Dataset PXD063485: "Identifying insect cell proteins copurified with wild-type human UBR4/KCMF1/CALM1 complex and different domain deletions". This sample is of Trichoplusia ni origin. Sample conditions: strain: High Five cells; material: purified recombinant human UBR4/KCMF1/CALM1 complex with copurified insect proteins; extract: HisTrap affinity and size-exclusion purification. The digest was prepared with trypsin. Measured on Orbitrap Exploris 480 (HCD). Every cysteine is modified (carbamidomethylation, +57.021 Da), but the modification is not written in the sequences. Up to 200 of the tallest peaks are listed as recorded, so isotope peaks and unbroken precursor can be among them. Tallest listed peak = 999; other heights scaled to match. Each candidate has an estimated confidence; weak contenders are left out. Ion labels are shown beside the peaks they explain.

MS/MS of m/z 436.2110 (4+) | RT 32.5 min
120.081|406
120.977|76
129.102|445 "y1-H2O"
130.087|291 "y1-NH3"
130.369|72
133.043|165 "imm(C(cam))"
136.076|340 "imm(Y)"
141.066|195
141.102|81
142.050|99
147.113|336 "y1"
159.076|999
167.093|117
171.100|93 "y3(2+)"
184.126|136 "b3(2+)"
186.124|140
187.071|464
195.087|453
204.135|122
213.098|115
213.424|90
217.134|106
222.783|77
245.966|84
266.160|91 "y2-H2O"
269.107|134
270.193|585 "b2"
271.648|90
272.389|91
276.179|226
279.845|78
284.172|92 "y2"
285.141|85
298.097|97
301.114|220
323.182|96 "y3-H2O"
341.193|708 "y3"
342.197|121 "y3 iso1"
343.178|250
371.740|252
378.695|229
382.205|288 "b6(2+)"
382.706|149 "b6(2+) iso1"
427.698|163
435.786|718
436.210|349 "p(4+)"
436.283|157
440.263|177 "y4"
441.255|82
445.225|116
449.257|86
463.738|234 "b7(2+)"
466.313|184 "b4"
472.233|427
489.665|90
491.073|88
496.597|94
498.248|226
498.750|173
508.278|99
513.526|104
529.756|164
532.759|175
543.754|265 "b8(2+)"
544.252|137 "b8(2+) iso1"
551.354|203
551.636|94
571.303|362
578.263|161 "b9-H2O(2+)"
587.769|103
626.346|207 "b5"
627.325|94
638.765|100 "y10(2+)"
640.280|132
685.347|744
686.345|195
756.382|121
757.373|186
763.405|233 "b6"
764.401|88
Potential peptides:
1. RLPVCHYCSEVGHK (prob. 99%)
Formula: C74H116N24O21S2 | Calculated mass: 1740.8188 Da | Backbone bonds with an ion: 11 of 13 | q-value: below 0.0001 | Taxon: Trichoplusia ni